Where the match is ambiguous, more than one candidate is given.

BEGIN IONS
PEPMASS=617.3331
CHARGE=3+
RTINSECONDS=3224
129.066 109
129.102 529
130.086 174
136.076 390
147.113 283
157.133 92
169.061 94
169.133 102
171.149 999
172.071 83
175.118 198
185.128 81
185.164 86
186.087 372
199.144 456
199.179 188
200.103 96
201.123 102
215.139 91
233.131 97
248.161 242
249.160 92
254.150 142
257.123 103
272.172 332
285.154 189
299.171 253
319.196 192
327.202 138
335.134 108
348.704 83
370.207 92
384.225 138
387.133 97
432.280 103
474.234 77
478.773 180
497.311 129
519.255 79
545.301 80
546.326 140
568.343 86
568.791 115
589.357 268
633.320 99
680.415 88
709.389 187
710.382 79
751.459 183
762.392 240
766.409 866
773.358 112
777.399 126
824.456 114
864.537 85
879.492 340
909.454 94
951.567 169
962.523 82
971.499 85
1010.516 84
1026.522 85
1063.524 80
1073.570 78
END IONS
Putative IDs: {"VVGQLAQQM[+15.9949]IGYNLATK": 0.99}
Formula: C81H136N22O25S
Theoretical neutral mass: 1848.9768 Da
Species: Rattus norvegicus
Order not shown by the fragments: G3-Q4
Peak annotations:
171.149,a2
766.409,y7
129.102,y1-18
199.144,b2
136.076,imm Y
186.087,internal GQ
879.492,y8
147.113,y1
299.171,internal GQL
248.161,y2
319.196,y3
285.154,internal VGQ
709.389,y6
130.086,y1-17
546.326,y5
384.225,b4
497.311,b5
568.791,y10-18(2+)
824.456,b8
335.134,internal GYN
257.123,internal QQ
432.280,y4
633.320,y11-17(2+)
200.103,internal AQ
370.207,internal GQLA
157.133,internal LA-28
568.343,b6
971.499,b9
1026.522,y9
185.128,internal LA

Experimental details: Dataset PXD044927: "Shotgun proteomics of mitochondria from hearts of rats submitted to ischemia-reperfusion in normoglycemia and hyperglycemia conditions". Organism(s): Rattus norvegicus. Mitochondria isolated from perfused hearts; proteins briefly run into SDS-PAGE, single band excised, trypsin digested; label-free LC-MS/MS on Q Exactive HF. Sample conditions: material: cardiac mitochondria; treatment: ex vivo ischemia-reperfusion; medium: hyperglycemic Krebs-Henseleit buffer. Proteins were proteolysed with trypsin. The mass spectrometer used for acquisition was Q Exactive HF.